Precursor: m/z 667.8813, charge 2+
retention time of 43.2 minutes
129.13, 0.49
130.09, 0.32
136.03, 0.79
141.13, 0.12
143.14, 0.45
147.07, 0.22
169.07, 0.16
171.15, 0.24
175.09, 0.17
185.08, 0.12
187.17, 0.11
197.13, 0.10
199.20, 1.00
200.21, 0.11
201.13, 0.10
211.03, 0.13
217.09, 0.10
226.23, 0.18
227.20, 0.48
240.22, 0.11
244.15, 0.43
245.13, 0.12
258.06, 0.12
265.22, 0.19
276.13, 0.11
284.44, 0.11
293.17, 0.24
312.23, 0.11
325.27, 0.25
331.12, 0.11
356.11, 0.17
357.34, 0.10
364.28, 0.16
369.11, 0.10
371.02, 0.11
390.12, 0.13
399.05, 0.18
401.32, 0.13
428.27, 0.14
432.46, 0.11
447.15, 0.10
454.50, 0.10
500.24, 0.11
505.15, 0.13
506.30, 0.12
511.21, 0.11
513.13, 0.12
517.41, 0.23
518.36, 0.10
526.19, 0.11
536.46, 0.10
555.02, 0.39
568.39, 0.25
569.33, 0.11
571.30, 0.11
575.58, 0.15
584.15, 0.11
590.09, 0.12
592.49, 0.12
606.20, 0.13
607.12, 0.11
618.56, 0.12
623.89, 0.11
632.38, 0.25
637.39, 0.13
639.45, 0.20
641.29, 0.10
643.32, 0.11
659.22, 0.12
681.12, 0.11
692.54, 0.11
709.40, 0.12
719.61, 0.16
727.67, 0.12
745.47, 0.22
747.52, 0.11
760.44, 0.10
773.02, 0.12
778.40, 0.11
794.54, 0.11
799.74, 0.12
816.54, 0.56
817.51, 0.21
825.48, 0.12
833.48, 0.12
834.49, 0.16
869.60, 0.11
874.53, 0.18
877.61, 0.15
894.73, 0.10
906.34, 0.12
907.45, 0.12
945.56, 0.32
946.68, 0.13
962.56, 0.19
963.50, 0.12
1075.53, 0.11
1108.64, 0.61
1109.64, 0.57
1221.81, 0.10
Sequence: LIYEAIDKLEK (prob. 99%)
Mods: none
Error: -1.0 ppm
Backbone bonds with an ion: 9 of 10
Explained peaks: 147.07: y1, 276.13: y2, 517.41: y4, 632.38: y5, 745.47: y6, 816.54: y7, 945.56: y8, 1108.64: y9, 555.02: y9 2+, 1221.81: y10, 227.20: b2, 390.12: b3, 129.13: y1-H2O, 199.20: a2, 136.03: immonium Y, 518.36: y4 iso1, 817.51: y7 iso1, 946.68: y8 iso1

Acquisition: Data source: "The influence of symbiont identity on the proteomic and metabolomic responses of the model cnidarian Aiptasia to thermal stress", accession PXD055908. Sample origin: Exaiptasia diaphana. Recorded for this sample: material: host tissue fraction (symbionts removed). Digestion enzyme: trypsin. Mass spectrometer Orbitrap Fusion Lumos, fragmentation HCD. MS2 resolution: low (0.5 m/z tolerance).